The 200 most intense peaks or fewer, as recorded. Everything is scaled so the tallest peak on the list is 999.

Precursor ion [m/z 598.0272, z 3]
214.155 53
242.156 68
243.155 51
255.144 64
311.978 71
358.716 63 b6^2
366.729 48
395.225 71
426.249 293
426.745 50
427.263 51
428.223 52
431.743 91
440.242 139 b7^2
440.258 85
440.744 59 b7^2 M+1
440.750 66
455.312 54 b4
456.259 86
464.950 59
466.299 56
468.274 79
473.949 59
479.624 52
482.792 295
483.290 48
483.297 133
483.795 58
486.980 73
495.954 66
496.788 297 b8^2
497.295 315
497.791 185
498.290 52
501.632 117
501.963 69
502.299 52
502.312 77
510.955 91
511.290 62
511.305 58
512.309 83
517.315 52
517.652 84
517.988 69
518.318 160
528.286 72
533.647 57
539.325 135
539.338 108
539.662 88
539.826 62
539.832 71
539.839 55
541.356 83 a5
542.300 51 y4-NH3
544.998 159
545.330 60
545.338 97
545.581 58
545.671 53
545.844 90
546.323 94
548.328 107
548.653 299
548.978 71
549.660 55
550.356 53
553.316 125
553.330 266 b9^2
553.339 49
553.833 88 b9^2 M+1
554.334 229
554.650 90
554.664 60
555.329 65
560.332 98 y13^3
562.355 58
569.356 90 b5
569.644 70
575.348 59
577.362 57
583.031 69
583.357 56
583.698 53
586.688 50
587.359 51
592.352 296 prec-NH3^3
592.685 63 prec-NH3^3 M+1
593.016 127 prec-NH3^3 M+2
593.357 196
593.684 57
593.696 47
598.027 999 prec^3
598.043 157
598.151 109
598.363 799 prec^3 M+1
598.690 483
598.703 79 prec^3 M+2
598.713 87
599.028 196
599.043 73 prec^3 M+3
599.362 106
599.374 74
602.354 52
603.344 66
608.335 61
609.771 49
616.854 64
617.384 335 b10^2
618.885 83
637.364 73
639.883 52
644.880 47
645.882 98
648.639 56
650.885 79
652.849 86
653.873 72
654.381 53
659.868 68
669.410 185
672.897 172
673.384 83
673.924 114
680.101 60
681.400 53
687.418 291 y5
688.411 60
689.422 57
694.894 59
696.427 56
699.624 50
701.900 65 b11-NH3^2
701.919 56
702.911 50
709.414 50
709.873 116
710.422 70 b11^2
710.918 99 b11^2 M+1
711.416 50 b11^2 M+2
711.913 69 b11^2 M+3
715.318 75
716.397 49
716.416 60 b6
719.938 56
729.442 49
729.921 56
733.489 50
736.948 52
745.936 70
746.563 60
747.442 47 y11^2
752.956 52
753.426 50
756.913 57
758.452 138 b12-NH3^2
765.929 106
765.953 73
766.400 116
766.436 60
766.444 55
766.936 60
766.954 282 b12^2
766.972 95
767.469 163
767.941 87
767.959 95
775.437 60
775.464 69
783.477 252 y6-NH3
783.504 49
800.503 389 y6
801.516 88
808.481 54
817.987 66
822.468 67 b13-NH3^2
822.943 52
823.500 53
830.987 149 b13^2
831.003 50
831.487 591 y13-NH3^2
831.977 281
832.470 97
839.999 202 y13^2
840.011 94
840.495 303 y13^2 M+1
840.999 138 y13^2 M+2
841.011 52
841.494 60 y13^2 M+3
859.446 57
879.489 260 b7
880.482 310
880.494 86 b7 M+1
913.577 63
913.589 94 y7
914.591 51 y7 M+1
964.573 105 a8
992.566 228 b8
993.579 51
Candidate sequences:
- IGKRNFYIIKWLQL, probability 0.99
PTMs: none; Formula: C88H138N22O18; Monoisotopic mass: 1791.0559 Da; Precursor mass error: +2.1 ppm; Intensity explained: 38%; Taxon: Mus musculus; Precursor neutral mass: 1791.060 Da

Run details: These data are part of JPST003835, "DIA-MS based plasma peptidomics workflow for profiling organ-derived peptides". The sample derives from Mus musculus. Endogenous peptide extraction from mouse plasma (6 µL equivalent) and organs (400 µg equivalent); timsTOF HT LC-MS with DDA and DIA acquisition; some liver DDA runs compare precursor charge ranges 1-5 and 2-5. Sample conditions: material: liver; extract: endogenous peptide extract. Data were acquired on peptides that had not been treated with a protease. Instrument of acquisition: timsTOF HT.